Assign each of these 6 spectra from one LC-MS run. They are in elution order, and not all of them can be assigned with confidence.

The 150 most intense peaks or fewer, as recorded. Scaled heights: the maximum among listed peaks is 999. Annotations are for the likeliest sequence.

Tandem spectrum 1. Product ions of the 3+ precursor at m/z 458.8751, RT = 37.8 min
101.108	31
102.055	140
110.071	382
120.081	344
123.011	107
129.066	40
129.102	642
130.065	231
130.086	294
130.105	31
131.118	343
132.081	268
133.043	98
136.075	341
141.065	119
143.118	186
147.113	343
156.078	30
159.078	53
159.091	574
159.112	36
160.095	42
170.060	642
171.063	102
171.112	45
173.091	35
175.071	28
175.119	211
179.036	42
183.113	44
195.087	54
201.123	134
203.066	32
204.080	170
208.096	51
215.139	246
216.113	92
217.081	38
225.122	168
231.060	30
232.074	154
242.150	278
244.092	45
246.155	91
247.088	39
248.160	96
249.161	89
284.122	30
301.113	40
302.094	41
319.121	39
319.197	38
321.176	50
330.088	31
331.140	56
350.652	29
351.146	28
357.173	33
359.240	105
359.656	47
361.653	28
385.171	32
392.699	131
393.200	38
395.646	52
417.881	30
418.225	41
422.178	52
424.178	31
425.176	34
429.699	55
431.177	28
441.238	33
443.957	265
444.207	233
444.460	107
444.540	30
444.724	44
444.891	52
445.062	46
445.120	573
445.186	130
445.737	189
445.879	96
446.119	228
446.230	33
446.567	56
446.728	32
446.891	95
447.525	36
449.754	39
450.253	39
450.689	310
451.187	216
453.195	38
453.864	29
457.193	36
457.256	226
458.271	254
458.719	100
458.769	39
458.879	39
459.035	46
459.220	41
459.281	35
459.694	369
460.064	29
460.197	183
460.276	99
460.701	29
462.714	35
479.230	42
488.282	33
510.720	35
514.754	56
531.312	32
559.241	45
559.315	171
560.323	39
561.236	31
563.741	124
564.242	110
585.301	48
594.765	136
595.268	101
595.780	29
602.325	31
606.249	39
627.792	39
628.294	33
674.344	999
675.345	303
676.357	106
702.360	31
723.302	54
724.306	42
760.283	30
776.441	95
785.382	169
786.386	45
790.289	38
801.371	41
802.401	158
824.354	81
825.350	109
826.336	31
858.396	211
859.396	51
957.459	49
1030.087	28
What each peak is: 147.11 [y1]; 248.16 [y2]; 319.20 [y3]; 585.30 [y5]; 858.40 [y7]; 429.70 [y7 2+]; 957.46 [y8]; 479.23 [y8 2+]; 514.75 [y9 2+]; 594.77 [y10 2+]; 129.10 [y1-H2O]; 130.09 [y1-NH3]; 216.11 [y4-NH3 2+]; 319.12 [a2]; 453.20 [prec-NH3 3+]; 101.11 [K immonium]; 102.06 [E immonium]; 110.07 [H immonium]; 133.04 [C(cam) immonium]; 159.09 [W immonium]; 130.11 [y1-H2O isotope]; 160.10 [W immonium isotope]; 595.27 [y10 2+ isotope]; 859.40 [y7 isotope]
Peptide candidates:
#1 WC[+57.0215]AVSE[+57.0215]HEATK (prob. 60%)
#2 WC[+57.0215]AVSEH[+57.0215]EATK (prob. 10%)
#3 another sequence or form (prob. 30%)
The peaks do not settle the modification site.
Observed mass: 1373.603 Da

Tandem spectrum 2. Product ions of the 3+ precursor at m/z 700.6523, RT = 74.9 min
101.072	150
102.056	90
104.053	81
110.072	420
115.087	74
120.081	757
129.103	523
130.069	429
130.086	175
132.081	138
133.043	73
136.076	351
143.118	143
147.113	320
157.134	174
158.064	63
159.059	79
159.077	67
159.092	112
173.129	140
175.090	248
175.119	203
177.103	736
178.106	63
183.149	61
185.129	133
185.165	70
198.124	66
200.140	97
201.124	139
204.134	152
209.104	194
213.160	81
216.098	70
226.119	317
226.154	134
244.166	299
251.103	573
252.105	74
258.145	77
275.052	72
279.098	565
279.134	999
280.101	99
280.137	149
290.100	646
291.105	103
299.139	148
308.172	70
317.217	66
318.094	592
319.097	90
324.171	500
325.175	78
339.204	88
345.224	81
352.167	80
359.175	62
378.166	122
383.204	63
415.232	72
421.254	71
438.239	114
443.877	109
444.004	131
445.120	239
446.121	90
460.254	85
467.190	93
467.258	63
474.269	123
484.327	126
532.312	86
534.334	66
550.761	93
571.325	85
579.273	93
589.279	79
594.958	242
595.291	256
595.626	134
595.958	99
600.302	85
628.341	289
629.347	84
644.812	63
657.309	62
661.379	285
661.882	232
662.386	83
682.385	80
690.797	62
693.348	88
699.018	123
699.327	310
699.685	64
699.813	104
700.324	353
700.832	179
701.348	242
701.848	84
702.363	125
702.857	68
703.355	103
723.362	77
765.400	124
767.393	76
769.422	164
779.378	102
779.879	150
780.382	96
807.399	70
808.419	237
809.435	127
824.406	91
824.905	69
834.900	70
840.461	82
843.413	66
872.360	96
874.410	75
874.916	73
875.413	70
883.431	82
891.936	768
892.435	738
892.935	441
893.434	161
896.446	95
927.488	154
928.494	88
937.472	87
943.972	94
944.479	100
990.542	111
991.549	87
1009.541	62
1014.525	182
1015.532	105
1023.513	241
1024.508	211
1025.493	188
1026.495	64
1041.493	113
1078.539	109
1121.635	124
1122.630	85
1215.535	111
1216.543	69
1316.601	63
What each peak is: 175.12 [y1]; 345.22 [y3]; 474.27 [y4]; 571.33 [y5]; 628.34 [y6]; 765.40 [y7]; 383.20 [y7 2+]; 896.45 [y8]; 1025.49 [y9]; 1316.60 [y11]; 779.38 [y13 2+]; 843.41 [y14 2+]; 891.94 [y15 2+]; 594.96 [y15 3+]; 158.06 [b1]; 318.09 [b2]; 834.90 [y14-NH3 2+]; 130.07 [a1]; 290.10 [a2]; 339.20 [int. PQL]; 101.07 [Q immonium]; 102.06 [E immonium]; 104.05 [M immonium]; 110.07 [H immonium]; 133.04 [C(cam) immonium]; 136.08 [Y immonium]; 291.11 [a2 isotope]; 319.10 [b2 isotope]; 595.29 [y15 3+ isotope]; 595.63 [y15 3+ 2nd isotope]; 595.96 [y15 3+ 3rd isotope]; 629.35 [y6 isotope]; 779.88 [y13 2+ isotope]; 780.38 [y13 2+ 2nd isotope]; 892.44 [y15 2+ isotope]; 892.94 [y15 2+ 2nd isotope]; 893.43 [y15 2+ 3rd isotope]; 1026.50 [y9 isotope]
Peptide candidates:
#1 [+26.0157]-MC[+57.0215]PQLQQYEMHGPEGLR (prob. 90%)
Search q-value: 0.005; Observed mass: 2098.935 Da

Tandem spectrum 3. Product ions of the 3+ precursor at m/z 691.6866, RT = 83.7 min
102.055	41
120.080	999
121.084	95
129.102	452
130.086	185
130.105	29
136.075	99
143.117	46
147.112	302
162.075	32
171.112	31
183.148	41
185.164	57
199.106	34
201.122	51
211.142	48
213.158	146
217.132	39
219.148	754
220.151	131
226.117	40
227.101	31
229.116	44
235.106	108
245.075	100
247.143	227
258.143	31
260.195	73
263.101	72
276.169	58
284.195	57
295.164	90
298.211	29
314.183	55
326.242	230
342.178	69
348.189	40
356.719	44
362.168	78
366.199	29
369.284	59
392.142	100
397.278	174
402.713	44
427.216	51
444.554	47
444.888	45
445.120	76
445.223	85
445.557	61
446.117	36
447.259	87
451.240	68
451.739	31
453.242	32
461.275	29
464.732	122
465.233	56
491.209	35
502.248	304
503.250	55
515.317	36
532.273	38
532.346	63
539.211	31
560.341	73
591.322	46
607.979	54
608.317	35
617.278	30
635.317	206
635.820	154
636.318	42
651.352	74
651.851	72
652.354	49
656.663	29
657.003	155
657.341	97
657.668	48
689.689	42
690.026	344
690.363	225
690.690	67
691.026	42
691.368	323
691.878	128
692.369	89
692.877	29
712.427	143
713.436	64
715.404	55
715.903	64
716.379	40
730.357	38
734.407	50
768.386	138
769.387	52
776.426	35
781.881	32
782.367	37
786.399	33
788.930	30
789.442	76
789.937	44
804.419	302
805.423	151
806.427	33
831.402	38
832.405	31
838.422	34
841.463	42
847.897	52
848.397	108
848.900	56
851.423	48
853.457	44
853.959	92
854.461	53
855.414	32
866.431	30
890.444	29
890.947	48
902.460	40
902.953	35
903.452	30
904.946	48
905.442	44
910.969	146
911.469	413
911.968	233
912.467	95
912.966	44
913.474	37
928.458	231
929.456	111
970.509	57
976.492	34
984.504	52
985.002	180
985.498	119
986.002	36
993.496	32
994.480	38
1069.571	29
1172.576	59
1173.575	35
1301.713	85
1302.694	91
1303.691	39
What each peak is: 147.11 [y1]; 502.25 [y4]; 617.28 [y5]; 730.36 [y6]; 831.40 [y7]; 928.46 [y8]; 464.73 [y8 2+]; 1172.58 [y10]; 635.32 [y11 2+]; 804.42 [b7]; 402.71 [b7 2+]; 451.24 [b8 2+]; 786.40 [b14 2+]; 129.10 [y1-H2O]; 130.09 [y1-NH3]; 258.14 [y2-H2O]; 199.11 [b2-NH3]; 890.44 [b16-H2O 2+]; 776.43 [a7]; 342.18 [int. PPF]; 427.22 [int. PTLD]; 102.06 [E immonium]; 120.08 [F immonium]; 121.08 [F immonium isotope]; 130.11 [y1-H2O isotope]; 451.74 [b8 2+ isotope]; 465.23 [y8 2+ isotope]; 503.25 [y4 isotope]; 635.82 [y11 2+ isotope]; 636.32 [y11 2+ 2nd isotope]; 805.42 [b7 isotope]; 806.43 [b7 2nd isotope]; 832.41 [y7 isotope]; 890.95 [b16-H2O 2+ isotope]; 929.46 [y8 isotope]; 1173.58 [y10 isotope]
Peptide candidates:
#1 KSD[+57.0215]VGFLPPFPTLDPEEK (prob. 35%)
#2 another sequence or form (prob. 65%)
Observed mass: 2072.038 Da

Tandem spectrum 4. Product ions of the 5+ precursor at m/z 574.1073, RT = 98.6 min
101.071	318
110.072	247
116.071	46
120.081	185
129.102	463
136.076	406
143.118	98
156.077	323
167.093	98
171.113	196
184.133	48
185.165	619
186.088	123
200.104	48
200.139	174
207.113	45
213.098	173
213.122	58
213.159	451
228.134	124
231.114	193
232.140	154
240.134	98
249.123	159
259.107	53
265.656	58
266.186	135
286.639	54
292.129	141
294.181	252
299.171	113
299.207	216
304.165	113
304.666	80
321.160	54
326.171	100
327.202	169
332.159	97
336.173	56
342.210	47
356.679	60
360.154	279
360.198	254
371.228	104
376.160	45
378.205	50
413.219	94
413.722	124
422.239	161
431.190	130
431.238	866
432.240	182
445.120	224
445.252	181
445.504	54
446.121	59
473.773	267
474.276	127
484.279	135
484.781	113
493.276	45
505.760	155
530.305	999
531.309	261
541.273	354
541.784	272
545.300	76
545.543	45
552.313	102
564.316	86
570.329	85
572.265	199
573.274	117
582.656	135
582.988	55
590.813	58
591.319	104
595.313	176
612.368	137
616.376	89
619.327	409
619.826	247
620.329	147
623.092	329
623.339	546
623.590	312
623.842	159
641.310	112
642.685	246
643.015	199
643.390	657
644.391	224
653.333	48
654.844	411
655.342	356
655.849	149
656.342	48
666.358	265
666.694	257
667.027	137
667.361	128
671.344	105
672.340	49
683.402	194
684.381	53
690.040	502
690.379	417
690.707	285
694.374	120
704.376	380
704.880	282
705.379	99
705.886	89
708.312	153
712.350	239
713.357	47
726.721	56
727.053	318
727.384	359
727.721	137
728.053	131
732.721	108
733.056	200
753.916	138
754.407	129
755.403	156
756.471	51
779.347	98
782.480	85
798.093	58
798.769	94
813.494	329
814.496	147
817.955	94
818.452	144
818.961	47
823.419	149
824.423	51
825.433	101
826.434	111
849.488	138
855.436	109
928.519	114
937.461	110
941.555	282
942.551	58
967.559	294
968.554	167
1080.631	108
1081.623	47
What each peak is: 213.10 [y1]; 376.16 [y2]; 641.31 [y4]; 321.16 [y4 2+]; 712.35 [y5]; 356.68 [y5 2+]; 825.43 [y6]; 413.22 [y6 2+]; 505.76 [y8 2+]; 541.27 [y9 2+]; 590.81 [y10 2+]; 619.33 [y11 2+]; 654.84 [y12 2+]; 704.38 [y13 2+]; 753.92 [y14 2+]; 817.96 [y15 2+]; 642.69 [y17 3+]; 666.36 [y18 3+]; 690.04 [y19 3+]; 732.72 [y20 3+]; 798.09 [y22 3+]; 572.27 [b5]; 671.34 [b6]; 259.11 [b2-H2O]; 360.15 [b3-H2O]; 653.33 [b6-H2O]; 672.34 [b12-NH3 2+]; 249.12 [a2]; 228.13 [int. VAG]; 294.18 [int. PPV]; 299.17 [int. VQA]; 327.20 [int. VVAG]; 422.24 [int. PPVQ]; 493.28 [int. PPVQA]; 564.32 [int. PPVQAA]; 101.07 [Q immonium]; 110.07 [H immonium]; 120.08 [F immonium]; 136.08 [Y immonium]; 573.27 [b5 isotope]; 619.83 [y11 2+ isotope]; 620.33 [y11 2+ 2nd isotope]; 643.02 [y17 3+ isotope]; 655.34 [y12 2+ isotope]; 655.85 [y12 2+ 2nd isotope]; 666.69 [y18 3+ isotope]; 667.03 [y18 3+ 2nd isotope]; 667.36 [y18 3+ 3rd isotope]; 690.38 [y19 3+ isotope]; 690.71 [y19 3+ 2nd isotope]; 704.88 [y13 2+ isotope]; 705.38 [y13 2+ 2nd isotope]; 705.89 [y13 2+ 3rd isotope]; 713.36 [y5 isotope]; 733.06 [y20 3+ isotope]; 818.45 [y15 2+ isotope]; 818.96 [y15 2+ 2nd isotope]
Peptide candidates:
#1 EFTPPVQAAYQKVVAGVANALAHKYH[+57.0215] (prob. 35%)
#2 EFTPPVQAAYQKVVAGVANALAH[+57.0215]KYH (prob. 35%)
#3 another sequence or form (prob. 30%)
The peaks do not settle the modification site.
Observed mass: 2865.500 Da

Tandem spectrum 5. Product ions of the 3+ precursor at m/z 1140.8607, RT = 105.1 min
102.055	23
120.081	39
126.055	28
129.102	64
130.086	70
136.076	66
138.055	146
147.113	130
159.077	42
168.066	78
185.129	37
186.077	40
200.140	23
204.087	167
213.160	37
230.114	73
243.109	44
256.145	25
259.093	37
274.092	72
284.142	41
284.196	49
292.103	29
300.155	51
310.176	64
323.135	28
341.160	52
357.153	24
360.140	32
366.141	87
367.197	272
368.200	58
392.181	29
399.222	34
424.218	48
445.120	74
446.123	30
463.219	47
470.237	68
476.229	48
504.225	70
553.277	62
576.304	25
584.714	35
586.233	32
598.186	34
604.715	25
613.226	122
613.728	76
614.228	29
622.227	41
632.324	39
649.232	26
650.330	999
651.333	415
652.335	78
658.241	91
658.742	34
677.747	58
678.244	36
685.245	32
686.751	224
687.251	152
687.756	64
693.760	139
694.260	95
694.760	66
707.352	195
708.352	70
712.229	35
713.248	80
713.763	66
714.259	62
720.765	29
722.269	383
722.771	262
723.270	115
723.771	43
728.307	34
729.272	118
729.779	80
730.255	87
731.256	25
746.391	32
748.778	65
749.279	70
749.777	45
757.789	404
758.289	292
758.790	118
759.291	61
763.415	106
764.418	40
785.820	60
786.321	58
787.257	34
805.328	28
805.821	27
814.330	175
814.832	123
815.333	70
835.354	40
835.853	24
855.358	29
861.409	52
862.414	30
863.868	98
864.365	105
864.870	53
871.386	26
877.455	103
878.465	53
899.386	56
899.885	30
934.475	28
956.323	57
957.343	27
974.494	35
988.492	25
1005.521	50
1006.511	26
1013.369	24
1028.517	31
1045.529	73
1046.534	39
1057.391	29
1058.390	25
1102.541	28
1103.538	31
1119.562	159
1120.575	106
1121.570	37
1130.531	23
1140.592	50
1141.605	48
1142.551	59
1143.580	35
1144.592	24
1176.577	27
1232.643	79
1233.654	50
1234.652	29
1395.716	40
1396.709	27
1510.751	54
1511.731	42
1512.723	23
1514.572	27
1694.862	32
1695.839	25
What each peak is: none
Peptide candidates: unknown
Observed mass: 3419.560 Da

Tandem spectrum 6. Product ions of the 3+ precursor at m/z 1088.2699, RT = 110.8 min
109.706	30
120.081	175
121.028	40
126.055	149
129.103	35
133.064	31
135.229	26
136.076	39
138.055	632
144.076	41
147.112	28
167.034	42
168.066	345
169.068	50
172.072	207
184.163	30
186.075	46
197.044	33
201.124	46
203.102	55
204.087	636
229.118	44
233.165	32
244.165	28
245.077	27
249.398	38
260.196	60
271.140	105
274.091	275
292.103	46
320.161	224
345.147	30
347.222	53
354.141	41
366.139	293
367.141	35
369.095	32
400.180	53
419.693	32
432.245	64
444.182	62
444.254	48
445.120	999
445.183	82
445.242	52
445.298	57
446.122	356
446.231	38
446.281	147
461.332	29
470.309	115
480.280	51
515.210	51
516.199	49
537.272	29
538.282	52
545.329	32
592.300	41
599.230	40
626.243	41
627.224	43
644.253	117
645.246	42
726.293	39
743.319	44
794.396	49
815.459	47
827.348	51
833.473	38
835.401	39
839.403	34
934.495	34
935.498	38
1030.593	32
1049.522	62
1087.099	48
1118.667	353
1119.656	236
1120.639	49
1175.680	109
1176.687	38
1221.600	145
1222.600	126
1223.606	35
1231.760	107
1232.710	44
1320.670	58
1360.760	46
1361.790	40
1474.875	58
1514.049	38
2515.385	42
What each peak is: 470.31 [y4]; 1118.67 [y10]; 1231.76 [y11]; 172.07 [b2]; 271.14 [b3]; 400.18 [b4]; 515.21 [b5]; 644.25 [b6]; 743.32 [b7]; 626.24 [b6-H2O]; 144.08 [a2]; 136.08 [Y immonium]
Peptide candidates:
#1 [+57.0215]-GGVEDEVTLSAYITIALLEIPLTVTHPVVR (prob. 25%)
#2 another sequence or form (prob. 75%)
Observed mass: 3261.788 Da

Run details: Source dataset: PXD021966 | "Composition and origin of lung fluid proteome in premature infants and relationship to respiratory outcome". The sample was sourced from Homo sapiens. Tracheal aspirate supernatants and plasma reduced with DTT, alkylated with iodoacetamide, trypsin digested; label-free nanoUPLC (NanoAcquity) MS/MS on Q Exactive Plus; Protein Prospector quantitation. Experimental condition: material: blood plasma; clinical group: intubated premature infant with lung injury. The peptides result from digestion with trypsin. Ions fragmented via HCD.